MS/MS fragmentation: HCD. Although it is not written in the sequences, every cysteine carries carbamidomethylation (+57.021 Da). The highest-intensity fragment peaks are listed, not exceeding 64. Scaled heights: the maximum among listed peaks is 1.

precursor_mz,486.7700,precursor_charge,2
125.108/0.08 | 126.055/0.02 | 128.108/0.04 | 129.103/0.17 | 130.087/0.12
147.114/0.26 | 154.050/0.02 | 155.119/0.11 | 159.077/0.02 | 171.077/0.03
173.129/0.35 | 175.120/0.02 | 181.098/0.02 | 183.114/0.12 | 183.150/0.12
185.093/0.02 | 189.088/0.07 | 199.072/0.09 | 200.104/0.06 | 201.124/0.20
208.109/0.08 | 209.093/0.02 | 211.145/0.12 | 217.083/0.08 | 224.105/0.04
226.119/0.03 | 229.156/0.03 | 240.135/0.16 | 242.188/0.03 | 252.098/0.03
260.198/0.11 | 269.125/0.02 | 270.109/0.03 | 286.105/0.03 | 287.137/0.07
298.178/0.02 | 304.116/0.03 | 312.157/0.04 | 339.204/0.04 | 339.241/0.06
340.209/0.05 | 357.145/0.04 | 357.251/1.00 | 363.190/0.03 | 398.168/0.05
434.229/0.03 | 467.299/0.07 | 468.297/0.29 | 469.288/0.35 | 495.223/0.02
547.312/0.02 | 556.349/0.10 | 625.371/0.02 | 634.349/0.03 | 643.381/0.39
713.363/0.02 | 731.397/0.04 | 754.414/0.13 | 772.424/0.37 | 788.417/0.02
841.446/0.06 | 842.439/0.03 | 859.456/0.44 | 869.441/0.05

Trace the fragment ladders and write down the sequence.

Precursor: m/z 486.7700; charge: 2+; neutral mass: 971.525 Da.

For the y series, read from the C-terminus and start from water plus a proton (19.018):
y1 147.114: +128.096 = K
y2 260.198: +113.084 = L/I
y3 357.251: +97.053 = P
y5 556.349: +199.098 = a gap, perhaps A + Q
y6 643.381: +87.032 = S
y7 772.424: +129.043 = E
y8 859.456: +87.032 = S
From the end of the y ladder to the whole peptide (MH+): 113.08 = L/I

Partial sequence: LSES<gap 199.098>PLK. Each L may be isoleucine.

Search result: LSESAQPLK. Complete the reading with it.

Gap 199.098 -> AQ (199.096)
The peptide's calculated mass is 971.529 Da.

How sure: fairly high
Peak annotations:
- y1-H2O, 129.103
- y1-NH3, 130.087
- y1, 147.114
- internal-SA, 159.077
- a2, 173.129
- b2-H2O, 183.114
- internal-PL-CO, 183.150
- internal-SE-CO, 189.088
- internal-SE-H2O, 199.072
- internal-AQ, 200.104
- b2, 201.124
- internal-PL, 211.145
- internal-SE, 217.083
- internal-QP, 226.119
- y2-H2O, 242.188
- y2, 260.198
- internal-SAQ-H2O, 269.125
- internal-SES-H2O, 286.105
- internal-SAQ, 287.137
- internal-SES, 304.116
- b3-H2O, 312.157
- internal-QPL, 339.204
- y3-H2O, 339.241
- y3, 357.251
- y4-H2O, 467.299
- y5, 556.349
- y6-H2O, 625.371
- y6, 643.381
- y7-H2O, 754.414
- y7, 772.424
- y8-H2O, 841.446
- y8, 859.456